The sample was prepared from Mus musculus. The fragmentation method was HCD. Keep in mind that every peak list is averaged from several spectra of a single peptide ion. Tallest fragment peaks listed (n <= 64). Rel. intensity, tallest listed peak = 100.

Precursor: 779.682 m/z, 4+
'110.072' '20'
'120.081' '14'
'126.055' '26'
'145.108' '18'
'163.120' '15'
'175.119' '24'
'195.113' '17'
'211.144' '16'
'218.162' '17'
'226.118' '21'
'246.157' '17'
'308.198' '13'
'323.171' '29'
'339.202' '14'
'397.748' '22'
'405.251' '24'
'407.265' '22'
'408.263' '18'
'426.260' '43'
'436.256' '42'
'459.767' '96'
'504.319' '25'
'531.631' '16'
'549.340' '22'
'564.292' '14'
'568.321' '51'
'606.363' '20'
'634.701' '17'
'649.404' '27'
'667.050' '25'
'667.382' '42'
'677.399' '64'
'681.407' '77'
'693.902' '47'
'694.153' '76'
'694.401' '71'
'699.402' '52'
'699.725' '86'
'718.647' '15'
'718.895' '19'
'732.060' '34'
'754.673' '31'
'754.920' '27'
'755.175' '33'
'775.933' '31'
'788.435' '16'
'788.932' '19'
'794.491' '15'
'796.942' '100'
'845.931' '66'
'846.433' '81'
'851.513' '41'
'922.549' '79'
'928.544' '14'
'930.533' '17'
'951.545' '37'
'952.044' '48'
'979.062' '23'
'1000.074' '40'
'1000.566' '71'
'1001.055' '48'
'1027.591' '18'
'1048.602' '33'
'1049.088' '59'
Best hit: [iTRAQ4plex]-TPPGALLGAPPPLVPAPRPSS[Phospho]PPRAPGPAR (medium); alternatively [iTRAQ4plex]-TPPGALLGAPPPLVPAPRPS[Phospho]SPPRAPGPAR (very low)
From protein: Probable fibrosin-1 (Fbrs, Q8R089)
Residues: 434-463
Protein's organism: Mus musculus
Annotation, assuming the first:
145.108 → whole tag
175.119 → y1
195.113 → internal PP
211.144 → internal PL
218.162 → a1
226.118 → internal PGA
246.157 → b1
308.198 → internal PPL
323.171 → internal PPGA
339.202 → internal PGAL
405.251 → internal PPPL
407.265 → internal PPLV
436.256 → internal PPGAL
459.767 → y9²⁺
504.319 → internal PPPLV
549.340 → internal PPGALL
564.292 → y16³⁺
568.321 → b5
681.407 → b6
732.060 → y21³⁺
794.491 → b7
796.942 → y16-H3PO4²⁺
845.931 → y16²⁺
846.433 → y16²⁺ iso1
851.513 → b8
922.549 → b9
951.545 → y19-H3PO4²⁺
952.044 → y19-H3PO4²⁺ iso1
1000.074 → y20-H3PO4²⁺
1000.566 → y20-H3PO4²⁺ iso1
1001.055 → y20-H3PO4²⁺ iso2
1048.602 → y21-H3PO4²⁺
1049.088 → y21-H3PO4²⁺ iso1